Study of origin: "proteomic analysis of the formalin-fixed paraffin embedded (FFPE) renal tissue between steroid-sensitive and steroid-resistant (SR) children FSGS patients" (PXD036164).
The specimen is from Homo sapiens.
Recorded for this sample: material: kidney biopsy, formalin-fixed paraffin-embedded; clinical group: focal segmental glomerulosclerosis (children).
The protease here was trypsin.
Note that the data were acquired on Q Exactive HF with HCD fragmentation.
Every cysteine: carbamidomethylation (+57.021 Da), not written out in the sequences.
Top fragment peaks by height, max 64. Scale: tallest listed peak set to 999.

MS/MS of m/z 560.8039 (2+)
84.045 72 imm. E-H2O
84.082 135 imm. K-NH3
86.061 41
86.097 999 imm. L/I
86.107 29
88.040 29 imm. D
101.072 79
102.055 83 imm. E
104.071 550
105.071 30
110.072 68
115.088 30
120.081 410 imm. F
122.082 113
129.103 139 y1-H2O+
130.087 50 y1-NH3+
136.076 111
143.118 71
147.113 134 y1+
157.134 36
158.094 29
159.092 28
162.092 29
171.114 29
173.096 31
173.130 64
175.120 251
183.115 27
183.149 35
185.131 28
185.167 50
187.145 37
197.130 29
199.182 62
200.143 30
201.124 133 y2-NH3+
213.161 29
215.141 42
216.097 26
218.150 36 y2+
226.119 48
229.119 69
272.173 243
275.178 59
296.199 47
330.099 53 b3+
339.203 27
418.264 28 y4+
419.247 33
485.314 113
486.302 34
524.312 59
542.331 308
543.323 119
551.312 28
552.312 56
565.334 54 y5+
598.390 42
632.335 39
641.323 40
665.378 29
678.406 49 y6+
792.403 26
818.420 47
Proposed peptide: (+27.99)-EGDLLFTVAK - 0.70; or none of these - 0.30
Measured neutral mass: 1119.593 Da